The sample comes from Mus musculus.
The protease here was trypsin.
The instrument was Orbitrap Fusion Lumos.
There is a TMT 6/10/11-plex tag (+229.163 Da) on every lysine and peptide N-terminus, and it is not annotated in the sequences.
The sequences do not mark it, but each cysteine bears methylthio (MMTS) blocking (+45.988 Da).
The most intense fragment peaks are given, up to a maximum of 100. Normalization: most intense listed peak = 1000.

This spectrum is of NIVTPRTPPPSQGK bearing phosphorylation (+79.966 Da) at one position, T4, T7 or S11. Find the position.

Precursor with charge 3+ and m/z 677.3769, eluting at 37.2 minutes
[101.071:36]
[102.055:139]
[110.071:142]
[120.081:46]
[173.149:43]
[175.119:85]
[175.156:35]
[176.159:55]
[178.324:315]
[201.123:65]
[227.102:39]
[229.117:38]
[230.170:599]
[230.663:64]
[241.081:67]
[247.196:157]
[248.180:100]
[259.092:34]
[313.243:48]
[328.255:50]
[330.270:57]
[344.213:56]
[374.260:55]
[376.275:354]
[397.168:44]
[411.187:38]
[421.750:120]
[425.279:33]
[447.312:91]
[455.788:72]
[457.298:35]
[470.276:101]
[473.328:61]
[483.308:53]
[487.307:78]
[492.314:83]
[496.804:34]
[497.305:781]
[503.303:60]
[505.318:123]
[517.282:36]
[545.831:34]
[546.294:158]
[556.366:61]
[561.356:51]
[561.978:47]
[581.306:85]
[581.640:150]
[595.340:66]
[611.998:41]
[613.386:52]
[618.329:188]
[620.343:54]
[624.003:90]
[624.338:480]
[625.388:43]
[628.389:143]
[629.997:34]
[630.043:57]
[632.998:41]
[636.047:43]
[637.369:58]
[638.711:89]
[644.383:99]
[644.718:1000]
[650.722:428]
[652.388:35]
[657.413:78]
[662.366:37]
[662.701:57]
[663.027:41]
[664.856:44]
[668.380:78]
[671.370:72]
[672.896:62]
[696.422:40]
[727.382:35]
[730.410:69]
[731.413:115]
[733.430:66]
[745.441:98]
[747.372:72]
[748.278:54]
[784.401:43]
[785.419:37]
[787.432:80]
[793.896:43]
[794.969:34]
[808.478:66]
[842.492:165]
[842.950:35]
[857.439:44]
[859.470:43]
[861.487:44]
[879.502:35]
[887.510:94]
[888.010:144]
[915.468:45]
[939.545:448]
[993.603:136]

The modification lies on T7, hence NIVTPRT[+79.9663]PPPSQGK. ion(s): b6²⁺ at 455.788 and b4 at 657.413 | fits: T7 | does not fit: T4. b7²⁺ at 546.294, y6 at 842.492 and y7 at 939.545: consistent with T7, not with S11.

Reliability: 95%
Fragment annotation:
* 101.071 = immonium Q
* 230.170 = cleaved tag
* 344.213 = b1
* 376.275 = y1
* 421.750 = y6²⁺
* 455.788 = b6²⁺
* 457.298 = b2
* 470.276 = y7²⁺
* 497.305 = b7-H3PO4²⁺
* 545.831 = b8-H3PO4²⁺
* 546.294 = b7²⁺
* 556.366 = b3
* 561.356 = y3
* 644.718 = p-H3PO4³⁺
* 657.413 = b4
* 671.370 = p-H2O³⁺
* 745.441 = y5
* 794.969 = y13-H3PO4²⁺
* 842.492 = y6
* 939.545 = y7
* 993.603 = b7-H3PO4